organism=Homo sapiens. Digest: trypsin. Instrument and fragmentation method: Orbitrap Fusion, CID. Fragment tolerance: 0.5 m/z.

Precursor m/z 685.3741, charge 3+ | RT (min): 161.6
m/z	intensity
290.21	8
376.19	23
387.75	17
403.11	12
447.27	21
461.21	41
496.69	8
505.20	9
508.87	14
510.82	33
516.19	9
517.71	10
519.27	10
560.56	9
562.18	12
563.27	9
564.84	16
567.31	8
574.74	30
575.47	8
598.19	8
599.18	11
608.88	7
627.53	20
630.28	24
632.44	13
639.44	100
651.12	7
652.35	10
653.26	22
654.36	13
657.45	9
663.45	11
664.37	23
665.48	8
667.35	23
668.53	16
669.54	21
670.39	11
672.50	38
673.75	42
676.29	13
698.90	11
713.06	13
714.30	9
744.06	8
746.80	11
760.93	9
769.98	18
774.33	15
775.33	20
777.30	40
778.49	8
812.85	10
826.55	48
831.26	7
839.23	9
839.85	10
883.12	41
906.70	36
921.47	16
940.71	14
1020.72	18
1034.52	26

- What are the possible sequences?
  (tmt)-HFIFFVQEFNLIDR
Est. probability: 0.99

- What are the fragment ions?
  b8(2+) at 639.44; b11(2+) at 826.55; b12(2+) at 883.12; b5(2+) at 461.21; y6 at 777.30; y7 at 906.70; b6(2+) at 510.82; b7(2+) at 574.74; y8 at 1034.52; y5 at 630.28; b6 at 1020.72; b10(2+) at 769.98; b4(2+) at 387.75; b5 at 921.47; b4 at 774.33; b13(2+) at 940.71; b9(2+) at 713.06; y3 at 403.11; y8(2+) at 517.71; y4 at 516.19; y2 at 290.21; y9(2+) at 567.31; y6 M+1 at 778.49

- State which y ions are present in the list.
  y2, y3, y4, y5, y6, y7, y8 and y9.

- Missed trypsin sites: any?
  There are none.